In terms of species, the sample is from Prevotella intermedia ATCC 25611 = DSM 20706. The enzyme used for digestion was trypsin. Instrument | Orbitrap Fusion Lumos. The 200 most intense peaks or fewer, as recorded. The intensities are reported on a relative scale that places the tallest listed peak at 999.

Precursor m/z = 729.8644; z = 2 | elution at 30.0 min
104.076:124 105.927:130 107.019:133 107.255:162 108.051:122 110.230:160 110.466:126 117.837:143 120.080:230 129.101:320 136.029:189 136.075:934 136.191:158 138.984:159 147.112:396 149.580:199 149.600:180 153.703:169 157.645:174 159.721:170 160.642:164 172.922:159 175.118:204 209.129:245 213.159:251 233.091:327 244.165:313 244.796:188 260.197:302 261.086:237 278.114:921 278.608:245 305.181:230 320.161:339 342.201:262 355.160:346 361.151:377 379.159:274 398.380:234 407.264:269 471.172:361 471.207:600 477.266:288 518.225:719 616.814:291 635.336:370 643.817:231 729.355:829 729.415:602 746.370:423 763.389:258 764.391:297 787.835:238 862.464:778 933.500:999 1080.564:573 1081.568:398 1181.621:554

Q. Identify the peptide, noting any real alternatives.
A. YNTFAVQSAATGTK - very high, 99%

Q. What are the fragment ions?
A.
147.112	y1
305.181	y3
477.266	y5
635.336	y7
763.389	y8
862.464	y9
933.500	y10
1080.564	y11
1181.621	y12
278.114	b2
379.159	b3
129.101	y1-H2O
746.370	y8-NH3
261.086	b2-NH3
361.151	b3-H2O
320.161	internal-TFA
120.080	imm. F
136.075	imm. Y
1081.568	y11 iso1